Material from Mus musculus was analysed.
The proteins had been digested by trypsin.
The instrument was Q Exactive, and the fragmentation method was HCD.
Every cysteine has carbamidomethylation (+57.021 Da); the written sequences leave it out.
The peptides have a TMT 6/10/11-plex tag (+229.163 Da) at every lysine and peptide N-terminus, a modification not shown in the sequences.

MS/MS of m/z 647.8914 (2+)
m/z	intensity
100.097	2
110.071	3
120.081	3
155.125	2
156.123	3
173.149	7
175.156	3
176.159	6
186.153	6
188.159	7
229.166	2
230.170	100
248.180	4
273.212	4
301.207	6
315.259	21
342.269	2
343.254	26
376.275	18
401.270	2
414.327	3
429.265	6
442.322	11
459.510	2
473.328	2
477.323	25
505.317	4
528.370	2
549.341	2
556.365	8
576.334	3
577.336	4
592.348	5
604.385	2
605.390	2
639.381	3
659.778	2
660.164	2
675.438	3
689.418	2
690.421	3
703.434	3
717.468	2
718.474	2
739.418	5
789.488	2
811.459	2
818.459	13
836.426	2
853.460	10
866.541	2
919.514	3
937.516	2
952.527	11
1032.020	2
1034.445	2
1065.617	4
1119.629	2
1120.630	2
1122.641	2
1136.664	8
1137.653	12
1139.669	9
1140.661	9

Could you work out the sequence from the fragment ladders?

The neutral mass of the precursor (m/z 647.8914, 2+) is 1293.768 Da.

y ladder from the C-terminus, baseline water + proton = 19.018:
y1 376.275: +357.257 = K(+229.16)
y2 477.323: +101.048 = T
y3 592.348: +115.025 = D
y4 739.418: +147.070 = F
y5 853.460: +114.042 = N
y6 952.527: +99.067 = V
The gap from the last y ion to the whole peptide (MH+) is 342.25, which corresponds to L/I with the terminal +229.16

b series from the N-terminal end, starting value H+ (1.007):
b1 343.254: +342.247 = L/I with the terminal +229.16
b2 442.322: +99.068 = V
b3 556.365: +114.043 = N
b4 703.434: +147.069 = F
b5 818.459: +115.025 = D
b6 919.514: +101.055 = T
Last b -> MH+ - H2O (whole peptide): 357.25 = K(+229.16)

Peptide: IVNFDTK | calculated mass: 1293.770 Da. Note that the steps do not separate L from I.

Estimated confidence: confident
Fragment assignments: 120.081 = F immonium, 230.170 = cleaved tag, 315.259 = a1, 343.254 = b1, 376.275 = y1, 414.327 = a2, 442.322 = b2, 477.323 = y2, 528.370 = a3, 556.365 = b3, 592.348 = y3, 639.381 = precursor-NH3²⁺, 675.438 = a4, 703.434 = b4, 739.418 = y4, 818.459 = b5, 836.426 = y5-NH3, 853.460 = y5, 919.514 = b6, 952.527 = y6